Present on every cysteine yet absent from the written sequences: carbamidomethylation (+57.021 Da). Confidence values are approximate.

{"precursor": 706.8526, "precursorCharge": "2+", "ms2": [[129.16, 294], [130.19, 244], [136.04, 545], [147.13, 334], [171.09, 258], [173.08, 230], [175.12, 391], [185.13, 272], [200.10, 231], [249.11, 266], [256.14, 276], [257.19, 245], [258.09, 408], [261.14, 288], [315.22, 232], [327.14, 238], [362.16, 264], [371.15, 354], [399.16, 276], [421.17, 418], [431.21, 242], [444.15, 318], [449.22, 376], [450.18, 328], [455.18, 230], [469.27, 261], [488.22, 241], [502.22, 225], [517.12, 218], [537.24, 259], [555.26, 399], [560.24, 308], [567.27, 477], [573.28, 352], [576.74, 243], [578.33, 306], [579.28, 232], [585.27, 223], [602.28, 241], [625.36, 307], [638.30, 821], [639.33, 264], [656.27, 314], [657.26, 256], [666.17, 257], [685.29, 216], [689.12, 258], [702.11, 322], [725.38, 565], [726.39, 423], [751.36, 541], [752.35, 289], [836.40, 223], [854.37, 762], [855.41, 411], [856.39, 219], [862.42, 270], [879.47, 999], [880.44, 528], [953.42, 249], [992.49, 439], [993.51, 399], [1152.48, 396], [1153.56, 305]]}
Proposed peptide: YPCIQLAYTAGR, probability 99%
PTMs: only the fixed ones
Molecular formula: C63H97N17O18S
Calculated monoisotopic mass: 1411.6918 Da
Intensity explained: 33%
Bond coverage: 8 of 11
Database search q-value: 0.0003
Measured neutral mass: 1411.691 Da
Order not fixed by the main ion series: Y8-G11
Peak annotations: y8+ 879.47; y6+ 638.30; y7+ 751.36; y8+ 13C 880.44; y5+ 567.27; y9+ 992.49; b3+ 421.17; y10+ 1152.48; y1+ 175.12; y11++ 625.36; y10+ 13C 1153.56; y7+ 13C 752.35; b2+ 261.14; y8-NH3+ 862.42; y6+ 13C 639.33; y10++ 576.74; y8-H2O++ 431.21

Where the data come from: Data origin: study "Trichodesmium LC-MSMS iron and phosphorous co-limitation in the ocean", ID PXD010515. The sample is from Trichodesmium erythraeum IMS101. Sample conditions: strain: IMS101. Digestion enzyme: trypsin. The mass spectrometer used for acquisition was Orbitrap Fusion. Expect fragment mass errors of up to 0.5 m/z.